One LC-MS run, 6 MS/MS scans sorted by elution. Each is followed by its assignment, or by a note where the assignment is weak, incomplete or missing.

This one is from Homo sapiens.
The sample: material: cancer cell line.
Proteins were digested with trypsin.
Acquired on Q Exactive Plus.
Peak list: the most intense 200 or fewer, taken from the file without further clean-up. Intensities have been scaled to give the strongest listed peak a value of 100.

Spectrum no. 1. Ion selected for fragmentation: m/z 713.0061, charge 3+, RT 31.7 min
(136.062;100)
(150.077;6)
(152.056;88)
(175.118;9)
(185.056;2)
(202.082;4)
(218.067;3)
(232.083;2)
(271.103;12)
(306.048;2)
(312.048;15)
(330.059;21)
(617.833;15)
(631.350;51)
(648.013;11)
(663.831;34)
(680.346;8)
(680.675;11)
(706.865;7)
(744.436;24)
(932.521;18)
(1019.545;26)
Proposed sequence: SNS(+79.97)LDKHQQSSTLGNSVVR (fairly high, 90%)
PTMs: phosphorylation on S3
Neutral mass: 2135.996 Da
Residues whose order the peaks leave open: S1-N2, S3-K6, H7-Q9, S11-T12, G14-V18
Peak labels: 175.118 = y1, 185.056 = b2-NH3, 202.082 = b2, 271.103 = b3-H3PO4, 631.350 = y6, 680.346 = p-H3PO4+++, 680.675 = p-H3PO4+++ isotope, 706.865 = y13++, 744.436 = y7, 932.521 = y9, 1019.545 = y10

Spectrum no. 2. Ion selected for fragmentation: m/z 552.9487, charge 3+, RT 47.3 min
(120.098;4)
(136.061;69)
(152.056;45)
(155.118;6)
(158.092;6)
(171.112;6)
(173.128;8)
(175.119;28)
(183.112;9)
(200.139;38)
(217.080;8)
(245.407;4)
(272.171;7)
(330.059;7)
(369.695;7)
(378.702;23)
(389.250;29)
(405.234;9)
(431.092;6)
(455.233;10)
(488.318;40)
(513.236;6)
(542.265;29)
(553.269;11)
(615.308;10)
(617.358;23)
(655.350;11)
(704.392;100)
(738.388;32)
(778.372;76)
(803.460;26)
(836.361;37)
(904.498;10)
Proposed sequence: RTQS(+79.97)SLTVSEVLTR (low, 40%); or RTQSS(+79.97)LTVSEVLTR (very low, 35%); or RT(+79.97)QSSLTVSEVLTR (very low, 20%)
Neutral mass: 1655.824 Da
Peak labels under the best match: 158.092 = y1-NH3, 175.119 = y1, 217.080 = internal SE, 378.702 = b7-H3PO4++, 389.250 = y3, 455.233 = b4-H3PO4, 488.318 = y4, 542.265 = b5-H3PO4, 617.358 = y5, 655.350 = b6-H3PO4, 704.392 = y6, 803.460 = y7, 836.361 = b7-H2O

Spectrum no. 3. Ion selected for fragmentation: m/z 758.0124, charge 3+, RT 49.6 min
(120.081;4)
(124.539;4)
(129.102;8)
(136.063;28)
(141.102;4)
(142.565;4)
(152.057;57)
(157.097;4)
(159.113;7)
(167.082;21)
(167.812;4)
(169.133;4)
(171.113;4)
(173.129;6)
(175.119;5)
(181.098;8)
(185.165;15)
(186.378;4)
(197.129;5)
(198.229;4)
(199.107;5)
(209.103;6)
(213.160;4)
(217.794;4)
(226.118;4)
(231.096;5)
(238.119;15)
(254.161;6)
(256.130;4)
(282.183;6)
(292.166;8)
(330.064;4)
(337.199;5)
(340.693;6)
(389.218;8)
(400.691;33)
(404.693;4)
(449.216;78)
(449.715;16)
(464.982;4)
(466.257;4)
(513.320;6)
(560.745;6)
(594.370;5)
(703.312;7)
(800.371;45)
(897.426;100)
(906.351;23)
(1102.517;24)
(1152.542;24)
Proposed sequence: AHAS(+79.97)PFSGALTPSAPPGPEMNR (medium, 75%); or AHASPFS(+79.97)GALTPSAPPGPEMNR (very low, 10%)
Neutral mass: 2271.015 Da
Peak labels under the best match: 120.081 = immonium F, 171.113 = internal TP-CO, 175.119 = y1, 181.098 = internal TP-H2O, 199.107 = internal TP, 209.103 = b2, 238.119 = internal PSA-H2O, 256.130 = internal PSA, 400.691 = y7++, 404.693 = b9-H3PO4++, 449.216 = y8++, 449.715 = y8++ isotope, 560.745 = b11++, 703.312 = y6, 800.371 = y7, 897.426 = y8, 906.351 = b9, 1152.542 = y11

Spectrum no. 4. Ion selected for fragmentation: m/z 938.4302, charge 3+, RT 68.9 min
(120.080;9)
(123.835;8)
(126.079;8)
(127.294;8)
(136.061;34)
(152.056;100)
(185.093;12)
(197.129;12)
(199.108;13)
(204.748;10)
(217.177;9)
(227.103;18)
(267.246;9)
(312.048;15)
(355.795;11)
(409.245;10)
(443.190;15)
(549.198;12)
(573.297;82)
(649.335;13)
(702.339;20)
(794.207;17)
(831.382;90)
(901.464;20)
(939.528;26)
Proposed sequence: PS(+79.97)PLGPPC(+57.02)LPVMDPETTLEEPETAR (low, 40%); or PSPLGPPC(+57.02)LPVMDPET(+79.97)TLEEPETAR (very low, 10%); or PSPLGPPC(+57.02)LPVMDPETT(+79.97)LEEPETAR (very low, 5%)
Neutral mass: 2812.269 Da
Peak labels under the best match: 573.297 = y5, 702.339 = y6, 831.382 = y7, 901.464 = b9-H3PO4

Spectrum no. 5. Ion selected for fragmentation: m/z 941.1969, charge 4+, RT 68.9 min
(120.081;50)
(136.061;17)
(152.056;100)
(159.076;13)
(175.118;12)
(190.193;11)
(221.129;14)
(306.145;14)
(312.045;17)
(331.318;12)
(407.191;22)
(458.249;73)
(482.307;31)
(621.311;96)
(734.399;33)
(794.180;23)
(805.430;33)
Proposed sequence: SAFTPATATGSS(+79.97)PS(+79.97)PVLGQGEKVEGLQAQALYPWR (very low, 25%); or SAFTPATATGS(+79.97)SPS(+79.97)PVLGQGEKVEGLQAQALYPWR (very low, 5%); or SAFTPATATGS(+79.97)S(+79.97)PSPVLGQGEKVEGLQAQALYPWR (very low, 5%)
Neutral mass: 3760.758 Da
Peak labels under the best match: 120.081 = immonium F, 159.076 = b2, 175.118 = y1, 306.145 = b3, 407.191 = b4, 458.249 = y3, 621.311 = y4, 734.399 = y5, 805.430 = y6

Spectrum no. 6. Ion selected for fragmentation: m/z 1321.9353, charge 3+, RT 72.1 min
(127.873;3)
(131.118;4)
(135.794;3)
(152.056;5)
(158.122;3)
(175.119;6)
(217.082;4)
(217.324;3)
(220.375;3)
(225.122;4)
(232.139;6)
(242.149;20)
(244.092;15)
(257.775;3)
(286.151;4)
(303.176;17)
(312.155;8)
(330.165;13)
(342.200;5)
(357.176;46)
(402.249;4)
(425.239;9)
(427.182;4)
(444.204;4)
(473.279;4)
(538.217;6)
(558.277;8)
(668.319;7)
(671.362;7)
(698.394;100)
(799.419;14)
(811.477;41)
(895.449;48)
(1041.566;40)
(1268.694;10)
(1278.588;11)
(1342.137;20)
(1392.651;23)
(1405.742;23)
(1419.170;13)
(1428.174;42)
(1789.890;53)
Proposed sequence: LQDISELLATGAGLS(+79.97)ES(+79.97)EAEPDGDHNITELPQAVAGR (very low, 35%); or LQDISELLAT(+79.97)GAGLSES(+79.97)EAEPDGDHNITELPQAVAGR (very low, 25%); or LQDISELLAT(+79.97)GAGLS(+79.97)ESEAEPDGDHNITELPQAVAGR (very low, 25%)
Neutral mass: 3962.784 Da
Peak labels under the best match: 175.119 = y1, 217.082 = internal SE, 225.122 = b2-NH3, 232.139 = y2, 242.149 = b2, 244.092 = internal QD, 286.151 = y3-NH3, 303.176 = y3, 312.155 = internal ISE-H2O, 330.165 = internal ISE, 357.176 = b3, 402.249 = y4, 427.182 = internal EAEP, 473.279 = y5, 668.319 = b6-H2O, 698.394 = y7, 799.419 = b7, 811.477 = y8, 895.449 = y17++, 1041.566 = y10, 1268.694 = y12, 1405.742 = y13, 1789.890 = y17